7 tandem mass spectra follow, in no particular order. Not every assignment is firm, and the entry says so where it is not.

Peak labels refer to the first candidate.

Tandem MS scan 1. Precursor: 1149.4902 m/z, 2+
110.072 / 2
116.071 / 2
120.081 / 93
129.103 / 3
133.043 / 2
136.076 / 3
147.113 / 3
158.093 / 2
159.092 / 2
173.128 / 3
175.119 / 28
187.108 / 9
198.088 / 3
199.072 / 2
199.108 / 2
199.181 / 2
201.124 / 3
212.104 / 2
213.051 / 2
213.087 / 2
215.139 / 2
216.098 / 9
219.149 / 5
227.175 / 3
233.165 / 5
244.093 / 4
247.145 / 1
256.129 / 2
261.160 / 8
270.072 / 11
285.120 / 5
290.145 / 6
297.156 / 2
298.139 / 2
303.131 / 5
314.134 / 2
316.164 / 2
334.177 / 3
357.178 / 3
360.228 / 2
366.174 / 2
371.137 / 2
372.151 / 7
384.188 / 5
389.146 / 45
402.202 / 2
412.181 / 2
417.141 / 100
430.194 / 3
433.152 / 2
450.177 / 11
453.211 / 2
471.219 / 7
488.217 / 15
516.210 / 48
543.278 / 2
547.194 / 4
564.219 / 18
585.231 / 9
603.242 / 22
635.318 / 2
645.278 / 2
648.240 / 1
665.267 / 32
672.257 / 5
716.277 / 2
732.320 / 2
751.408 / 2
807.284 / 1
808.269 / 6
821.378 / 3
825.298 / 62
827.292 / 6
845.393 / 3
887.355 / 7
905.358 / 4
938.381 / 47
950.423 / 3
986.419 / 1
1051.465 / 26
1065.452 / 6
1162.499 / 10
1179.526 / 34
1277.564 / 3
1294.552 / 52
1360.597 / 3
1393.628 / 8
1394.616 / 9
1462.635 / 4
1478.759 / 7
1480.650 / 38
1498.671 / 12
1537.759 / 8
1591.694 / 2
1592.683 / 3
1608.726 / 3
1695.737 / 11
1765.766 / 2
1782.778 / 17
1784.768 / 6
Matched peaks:
| m/z | ion |
|---|---|
| 175.119 | y1 |
| 290.145 | y2 |
| 450.177 | y3 |
| 564.219 | y4 |
| 665.267 | y5 |
| 825.298 | y6 |
| 938.381 | y7 |
| 1051.465 | y8 |
| 1179.526 | y9 |
| 1294.552 | y10 |
| 1393.628 | y11 |
| 1480.650 | y12 |
| 1695.737 | y14 |
| 1782.778 | y15 |
| 213.051 | b2 |
| 270.072 | b3 |
| 417.141 | b4 |
| 516.210 | b5 |
| 603.242 | b6 |
| 905.358 | b9 |
| 1360.597 | b13 |
| 158.093 | y1-17 |
| 433.152 | y3-17 |
| 547.194 | y4-17 |
| 648.240 | y5-17 |
| 807.284 | y6-18 |
| 808.269 | y6-17 |
| 1162.499 | y9-17 |
| 1462.635 | y12-18 |
| 732.320 | y12-17^2 |
| 1591.694 | y13-17 |
| 585.231 | b6-18 |
| 672.257 | b7-18 |
| 887.355 | b9-18 |
| 986.419 | b10-18 |
| 389.146 | a4 |
| 488.217 | a5 |
| 187.108 | internal-VS |
| 198.088 | internal-SQ-18 |
| 199.181 | internal-LL-28 |
| 216.098 | internal-SQ |
| 219.149 | internal-FV-28 |
| 227.175 | internal-LL |
| 244.093 | internal-DQ |
| 247.145 | internal-FV |
| 285.120 | internal-SSQ-18 |
| 303.131 | internal-SSQ |
| 316.164 | internal-FVS-18 |
| 334.177 | internal-FVS |
| 357.178 | internal-DQL |
| 430.194 | internal-QSVD |
| 120.081 | F immonium |
| 133.043 | C(cam) immonium |
Candidate sequences:
- DN[Ammonia-loss]GFVSSQSVDQLLC[Carbamidomethyl]TNC[Carbamidomethyl]DR (0.70)
Observed mass: 2296.966 Da

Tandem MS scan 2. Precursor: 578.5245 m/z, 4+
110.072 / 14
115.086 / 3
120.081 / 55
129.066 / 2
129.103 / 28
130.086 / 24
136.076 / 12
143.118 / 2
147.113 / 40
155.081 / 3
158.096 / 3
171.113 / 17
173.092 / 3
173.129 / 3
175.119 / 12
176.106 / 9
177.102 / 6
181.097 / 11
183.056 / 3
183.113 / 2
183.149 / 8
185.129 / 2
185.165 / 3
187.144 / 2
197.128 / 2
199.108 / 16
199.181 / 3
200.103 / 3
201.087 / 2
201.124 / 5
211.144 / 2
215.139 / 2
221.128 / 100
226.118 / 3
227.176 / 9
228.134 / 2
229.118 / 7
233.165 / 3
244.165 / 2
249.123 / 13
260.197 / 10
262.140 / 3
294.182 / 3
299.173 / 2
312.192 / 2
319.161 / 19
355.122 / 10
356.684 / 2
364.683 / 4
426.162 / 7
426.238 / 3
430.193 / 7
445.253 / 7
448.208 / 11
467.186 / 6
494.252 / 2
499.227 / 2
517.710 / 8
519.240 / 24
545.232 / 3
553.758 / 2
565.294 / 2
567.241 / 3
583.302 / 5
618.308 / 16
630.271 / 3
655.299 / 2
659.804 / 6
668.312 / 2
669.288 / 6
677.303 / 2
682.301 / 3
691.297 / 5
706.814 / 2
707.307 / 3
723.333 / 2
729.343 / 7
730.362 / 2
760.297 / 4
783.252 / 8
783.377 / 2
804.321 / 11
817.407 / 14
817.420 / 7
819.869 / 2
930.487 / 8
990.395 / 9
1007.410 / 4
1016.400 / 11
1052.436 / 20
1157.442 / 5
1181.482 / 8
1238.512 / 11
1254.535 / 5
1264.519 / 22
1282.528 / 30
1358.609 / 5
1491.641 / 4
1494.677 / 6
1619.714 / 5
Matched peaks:
| m/z | ion |
|---|---|
| 147.113 | y1 |
| 262.140 | y2 |
| 319.161 | y3 |
| 448.208 | y4 |
| 519.240 | y5 |
| 618.308 | y6 |
| 817.407 | y8 |
| 930.487 | y9 |
| 706.814 | y13^2 |
| 249.123 | b2 |
| 1052.436 | b9 |
| 1181.482 | b10 |
| 1282.528 | b11 |
| 1494.677 | b13 |
| 129.103 | y1-18 |
| 130.086 | y1-17 |
| 430.193 | y4-18 |
| 729.343 | y7-17 |
| 364.683 | y7-18^2 |
| 1619.714 | y15-18 |
| 1264.519 | b11-18 |
| 221.128 | a2 |
| 1254.535 | a11 |
| 143.118 | internal-VA-28 |
| 171.113 | internal-VA |
| 173.092 | internal-AE-28 |
| 173.129 | internal-TV-28 |
| 181.097 | internal-PT-18 |
| 183.113 | internal-TV-18 |
| 185.129 | internal-IA |
| 187.144 | internal-TI-28 |
| 197.128 | internal-TI-18 |
| 199.108 | internal-PT |
| 200.103 | internal-AQ |
| 201.087 | internal-AE |
| 201.124 | internal-TV |
| 215.139 | internal-TI |
| 226.118 | internal-PQ |
| 228.134 | internal-IN |
| 294.182 | internal-PTI-18 |
| 299.173 | internal-AQV |
| 312.192 | internal-PTI |
| 426.238 | internal-PTIN |
| 120.081 | F immonium |
Candidate sequences:
- TFPTINPQDETVIAQVAEGDK with a calcium ion in place of two protons (+37.947 Da) (unlocalised) (0.90)
Observed mass: 2310.069 Da

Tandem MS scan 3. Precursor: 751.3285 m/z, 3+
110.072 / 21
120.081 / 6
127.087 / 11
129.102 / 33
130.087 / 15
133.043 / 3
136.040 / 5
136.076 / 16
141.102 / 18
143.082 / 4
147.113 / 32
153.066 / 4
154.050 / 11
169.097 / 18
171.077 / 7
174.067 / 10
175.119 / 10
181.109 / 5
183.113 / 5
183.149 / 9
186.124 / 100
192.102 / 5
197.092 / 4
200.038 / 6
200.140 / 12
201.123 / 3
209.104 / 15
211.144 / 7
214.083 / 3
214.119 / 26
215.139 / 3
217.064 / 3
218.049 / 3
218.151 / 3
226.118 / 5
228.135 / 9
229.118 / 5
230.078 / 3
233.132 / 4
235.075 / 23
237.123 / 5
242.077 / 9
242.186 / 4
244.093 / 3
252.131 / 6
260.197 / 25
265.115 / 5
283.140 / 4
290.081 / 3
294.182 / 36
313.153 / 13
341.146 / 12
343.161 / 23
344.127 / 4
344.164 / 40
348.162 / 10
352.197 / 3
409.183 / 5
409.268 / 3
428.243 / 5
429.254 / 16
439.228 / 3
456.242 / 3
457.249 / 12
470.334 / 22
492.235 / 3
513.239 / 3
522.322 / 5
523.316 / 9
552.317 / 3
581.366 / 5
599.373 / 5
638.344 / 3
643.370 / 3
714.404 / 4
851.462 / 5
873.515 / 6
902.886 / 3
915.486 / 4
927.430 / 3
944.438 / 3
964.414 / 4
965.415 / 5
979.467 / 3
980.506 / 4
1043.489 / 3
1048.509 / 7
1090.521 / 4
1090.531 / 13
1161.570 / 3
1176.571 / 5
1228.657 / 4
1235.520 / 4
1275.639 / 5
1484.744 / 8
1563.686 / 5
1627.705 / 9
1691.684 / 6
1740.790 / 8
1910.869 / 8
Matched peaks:
| m/z | ion |
|---|---|
| 147.113 | y1 |
| 260.197 | y2 |
| 470.334 | y4 |
| 599.373 | y5 |
| 714.404 | y6 |
| 851.462 | y7 |
| 980.506 | y8 |
| 214.119 | b2 |
| 129.102 | y1-18 |
| 130.087 | y1-17 |
| 242.186 | y2-18 |
| 581.366 | y5-18 |
| 197.092 | b2-17 |
| 283.140 | b3-18 |
| 186.124 | a2 |
| 348.162 | internal-SM[Oxidation]L |
| 110.072 | H immonium |
| 133.043 | C(cam) immonium |
Candidate sequences:
- NVSM[Oxidation]LC[Carbamidomethyl]EMM[Dioxidation]QEHDEPILK (0.40)
- NVSM[Oxidation]LC[Carbamidomethyl]EM[Dioxidation]MQEHDEPILK (0.35)
- NVSMLC[Carbamidomethyl]EM[Dioxidation]M[Oxidation]QEHDEPILK (0.15)
Observed mass: 2250.964 Da

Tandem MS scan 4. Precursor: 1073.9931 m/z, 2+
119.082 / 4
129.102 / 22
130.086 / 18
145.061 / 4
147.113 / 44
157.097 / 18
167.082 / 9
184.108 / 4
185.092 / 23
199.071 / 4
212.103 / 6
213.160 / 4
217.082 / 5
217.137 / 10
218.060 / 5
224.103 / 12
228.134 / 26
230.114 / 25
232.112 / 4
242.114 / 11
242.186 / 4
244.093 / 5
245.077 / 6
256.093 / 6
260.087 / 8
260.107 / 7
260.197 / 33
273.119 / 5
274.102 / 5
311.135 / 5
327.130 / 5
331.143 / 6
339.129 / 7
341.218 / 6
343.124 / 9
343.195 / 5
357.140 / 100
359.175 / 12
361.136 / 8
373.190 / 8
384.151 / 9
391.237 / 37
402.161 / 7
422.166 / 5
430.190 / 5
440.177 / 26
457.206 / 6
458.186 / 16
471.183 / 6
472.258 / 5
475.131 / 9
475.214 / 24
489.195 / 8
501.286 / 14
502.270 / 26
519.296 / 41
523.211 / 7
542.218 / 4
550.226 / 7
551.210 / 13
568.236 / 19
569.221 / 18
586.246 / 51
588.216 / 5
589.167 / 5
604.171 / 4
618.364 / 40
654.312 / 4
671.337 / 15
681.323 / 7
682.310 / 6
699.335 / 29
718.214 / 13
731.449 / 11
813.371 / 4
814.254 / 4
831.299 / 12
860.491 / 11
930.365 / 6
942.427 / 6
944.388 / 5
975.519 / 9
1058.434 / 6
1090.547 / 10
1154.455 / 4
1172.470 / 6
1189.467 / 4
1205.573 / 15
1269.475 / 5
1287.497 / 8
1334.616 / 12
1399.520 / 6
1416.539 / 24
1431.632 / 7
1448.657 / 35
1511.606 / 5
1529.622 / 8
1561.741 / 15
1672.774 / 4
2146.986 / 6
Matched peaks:
| m/z | ion |
|---|---|
| 147.113 | y1 |
| 260.197 | y2 |
| 391.237 | y3 |
| 519.296 | y4 |
| 618.364 | y5 |
| 731.449 | y6 |
| 860.491 | y7 |
| 975.519 | y8 |
| 1090.547 | y9 |
| 1205.573 | y10 |
| 1334.616 | y11 |
| 1448.657 | y12 |
| 1561.741 | y13 |
| 185.092 | b2 |
| 242.114 | b3 |
| 357.140 | b4 |
| 458.186 | b5 |
| 586.246 | b6 |
| 699.335 | b7 |
| 813.371 | b8 |
| 1172.470 | b11 |
| 1287.497 | b12 |
| 1416.539 | b13 |
| 1529.622 | b14 |
| 129.102 | y1-18 |
| 130.086 | y1-17 |
| 242.186 | y2-18 |
| 501.286 | y4-18 |
| 502.270 | y4-17 |
| 1431.632 | y12-17 |
| 1672.774 | y14-17 |
| 167.082 | b2-18 |
| 224.103 | b3-18 |
| 339.129 | b4-18 |
| 440.177 | b5-18 |
| 568.236 | b6-18 |
| 569.221 | b6-17 |
| 681.323 | b7-18 |
| 682.310 | b7-17 |
| 1154.455 | b11-18 |
| 1269.475 | b12-18 |
| 1399.520 | b13-17 |
| 1511.606 | b14-18 |
| 157.097 | a2 |
| 430.190 | a5 |
| 671.337 | a7 |
| 2146.986 | parent |
| 145.061 | internal-SG |
| 199.071 | internal-DT-18 |
| 212.103 | internal-TQ-18 |
| 213.160 | internal-IV |
| 217.082 | internal-DT |
| 228.134 | internal-IN |
| 230.114 | internal-TQ |
| 232.112 | internal-QM-28 |
| 244.093 | internal-NE |
| 245.077 | internal-ED |
| 256.093 | internal-GDT-18 |
| 260.087 | internal-SGD |
| 260.107 | internal-QM |
| 274.102 | internal-GDT |
| 341.218 | internal-IVQ |
| 343.195 | internal-TQI |
| 359.175 | internal-VQM |
| 361.136 | internal-SGDT |
| 373.190 | internal-QMI |
| 402.161 | internal-GDTQ |
| 472.258 | internal-IVQM |
| 475.131 | internal-EDDD |
Candidate sequences:
- PSGDTQINEDDDEIVQMIK (0.90)
Explained intensity: 83%; Bond coverage: 17 of 18; Observed mass: 2145.972 Da

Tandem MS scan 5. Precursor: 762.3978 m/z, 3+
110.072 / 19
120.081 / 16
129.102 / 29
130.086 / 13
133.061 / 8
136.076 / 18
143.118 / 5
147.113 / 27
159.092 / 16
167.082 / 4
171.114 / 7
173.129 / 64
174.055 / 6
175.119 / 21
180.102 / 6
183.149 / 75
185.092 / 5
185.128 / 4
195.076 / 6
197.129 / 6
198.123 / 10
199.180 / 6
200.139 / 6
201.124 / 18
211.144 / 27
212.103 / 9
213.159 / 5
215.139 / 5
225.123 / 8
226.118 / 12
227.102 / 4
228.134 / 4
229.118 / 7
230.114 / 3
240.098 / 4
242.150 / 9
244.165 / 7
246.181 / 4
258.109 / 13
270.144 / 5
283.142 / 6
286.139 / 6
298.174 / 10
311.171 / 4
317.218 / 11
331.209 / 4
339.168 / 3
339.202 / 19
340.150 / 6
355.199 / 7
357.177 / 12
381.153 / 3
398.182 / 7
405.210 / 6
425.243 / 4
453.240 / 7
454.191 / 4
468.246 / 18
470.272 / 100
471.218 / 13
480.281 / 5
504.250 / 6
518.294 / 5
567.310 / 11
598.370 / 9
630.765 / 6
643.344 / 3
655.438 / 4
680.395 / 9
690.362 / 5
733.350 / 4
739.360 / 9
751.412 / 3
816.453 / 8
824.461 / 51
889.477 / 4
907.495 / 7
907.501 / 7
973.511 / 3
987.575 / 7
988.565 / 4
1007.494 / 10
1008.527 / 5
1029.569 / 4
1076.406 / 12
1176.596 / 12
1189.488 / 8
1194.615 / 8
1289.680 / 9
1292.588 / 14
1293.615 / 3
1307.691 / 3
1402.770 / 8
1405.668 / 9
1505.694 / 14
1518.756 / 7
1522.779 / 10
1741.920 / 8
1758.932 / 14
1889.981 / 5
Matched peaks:
| m/z | ion |
|---|---|
| 175.119 | y1 |
| 470.272 | y4 |
| 598.370 | y5 |
| 824.461 | y7 |
| 1292.588 | y11 |
| 1405.668 | y12 |
| 1518.756 | y13 |
| 201.124 | b2 |
| 298.174 | b3 |
| 355.199 | y6-18^2 |
| 907.501 | y8-98 |
| 1194.615 | y11-98 |
| 1307.691 | y12-98 |
| 173.129 | a2 |
| 339.168 | internal-QEV-18 |
| 339.202 | internal-PIQ |
| 357.177 | internal-QEV |
| 468.246 | internal-PIQE |
| 567.310 | internal-PIQEV |
| 680.395 | internal-PIQEVL |
Candidate sequences:
- SIPIQEVLLGETT[Phospho]PEKPPTR (0.95)
Explained intensity: 36%; Bond coverage: 9 of 19; Observed mass: 2284.172 Da

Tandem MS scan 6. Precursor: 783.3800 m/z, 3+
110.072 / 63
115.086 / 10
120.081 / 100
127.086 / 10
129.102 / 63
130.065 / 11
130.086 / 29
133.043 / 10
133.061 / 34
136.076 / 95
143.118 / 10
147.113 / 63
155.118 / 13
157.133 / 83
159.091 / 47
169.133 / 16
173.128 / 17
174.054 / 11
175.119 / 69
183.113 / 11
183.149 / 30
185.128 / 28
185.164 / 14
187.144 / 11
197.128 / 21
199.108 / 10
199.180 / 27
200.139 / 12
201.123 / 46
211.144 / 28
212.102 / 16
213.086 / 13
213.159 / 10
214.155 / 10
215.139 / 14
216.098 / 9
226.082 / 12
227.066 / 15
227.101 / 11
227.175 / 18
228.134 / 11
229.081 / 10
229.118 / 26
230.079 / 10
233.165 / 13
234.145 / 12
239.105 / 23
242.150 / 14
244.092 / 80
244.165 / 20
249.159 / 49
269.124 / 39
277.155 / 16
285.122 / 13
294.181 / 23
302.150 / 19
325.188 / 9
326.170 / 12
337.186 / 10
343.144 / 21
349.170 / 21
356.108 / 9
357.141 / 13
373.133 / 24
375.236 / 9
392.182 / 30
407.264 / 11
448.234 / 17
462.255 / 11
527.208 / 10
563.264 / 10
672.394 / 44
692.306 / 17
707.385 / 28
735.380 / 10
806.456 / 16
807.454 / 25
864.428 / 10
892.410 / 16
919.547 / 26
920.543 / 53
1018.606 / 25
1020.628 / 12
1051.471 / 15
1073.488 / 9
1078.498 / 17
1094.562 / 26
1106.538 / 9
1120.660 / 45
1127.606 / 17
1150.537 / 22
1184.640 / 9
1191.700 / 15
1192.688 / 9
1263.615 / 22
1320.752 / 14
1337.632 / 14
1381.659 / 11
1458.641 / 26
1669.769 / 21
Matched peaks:
| m/z | ion |
|---|---|
| 175.119 | y1 |
| 448.234 | y3 |
| 563.264 | y4 |
| 692.306 | y5 |
| 1078.498 | y8 |
| 1458.641 | y11 |
| 277.155 | b2 |
| 392.182 | b3 |
| 249.159 | a2 |
| 110.072 | H immonium |
| 133.043 | C(cam) immonium |
| 136.076 | Y immonium |
| 159.091 | W immonium |
Candidate sequences:
- LYDVWPLHQDWTVEDC[Carbamidomethyl]IR selected as M+3 (0.85)
Explained intensity: 20%; Bond coverage: 8 of 17; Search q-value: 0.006; Observed mass: 2347.118 Da (M+3 peak)

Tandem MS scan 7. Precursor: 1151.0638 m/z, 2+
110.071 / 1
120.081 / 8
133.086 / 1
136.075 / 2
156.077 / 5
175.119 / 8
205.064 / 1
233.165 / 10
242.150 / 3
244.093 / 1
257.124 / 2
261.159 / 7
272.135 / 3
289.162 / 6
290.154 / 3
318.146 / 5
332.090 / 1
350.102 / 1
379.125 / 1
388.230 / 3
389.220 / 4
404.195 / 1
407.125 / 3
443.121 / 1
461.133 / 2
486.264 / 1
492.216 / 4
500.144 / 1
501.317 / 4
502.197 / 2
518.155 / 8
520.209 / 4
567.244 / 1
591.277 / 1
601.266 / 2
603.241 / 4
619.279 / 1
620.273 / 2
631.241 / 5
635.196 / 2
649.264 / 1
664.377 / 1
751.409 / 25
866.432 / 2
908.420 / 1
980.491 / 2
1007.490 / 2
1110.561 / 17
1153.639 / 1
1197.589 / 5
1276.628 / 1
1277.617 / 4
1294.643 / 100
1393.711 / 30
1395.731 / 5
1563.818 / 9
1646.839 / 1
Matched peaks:
| m/z | ion |
|---|---|
| 175.119 | y1 |
| 289.162 | y2 |
| 388.230 | y3 |
| 501.317 | y4 |
| 664.377 | y5 |
| 751.409 | y6 |
| 866.432 | y7 |
| 1110.561 | y9 |
| 1197.589 | y10 |
| 1294.643 | y11 |
| 1393.711 | y12 |
| 1563.818 | y14 |
| 261.159 | b2 |
| 389.220 | b3 |
| 591.277 | b5 |
| 908.420 | b8 |
| 1007.490 | b9 |
| 272.135 | y2-17 |
| 1276.628 | y11-18 |
| 1277.617 | y11-17 |
| 233.165 | a2 |
| 205.064 | internal-M[Oxidation]G |
| 242.150 | internal-LQ |
| 244.093 | internal-QN[Deamidated] |
| 318.146 | internal-M[Oxidation]GI |
| 332.090 | internal-N[Deamidated]SM[Oxidation]-18 |
| 350.102 | internal-N[Deamidated]SM[Oxidation] |
| 407.125 | internal-N[Deamidated]SM[Oxidation]G |
| 120.081 | F immonium |
| 136.075 | Y immonium |
Candidate sequences:
- FLQN[Deamidated]SM[Oxidation]GIVPSPFDSYLVNR (0.95)
Explained intensity: 80%; Bond coverage: 15 of 19; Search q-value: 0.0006; Source protein: cystathionine gamma-lyase (LOC118272150, A0A2H1VG61); Taxon: Spodoptera frugiperda; Observed mass: 2300.113 Da

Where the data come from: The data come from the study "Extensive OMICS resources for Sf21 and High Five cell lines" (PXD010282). Species in the dataset: Spodoptera frugiperda and Trichoplusia ni. The protease used was trypsin. The peak lists were processed by MaxQuant, which moves fragments of known charge to their 1+ m/z.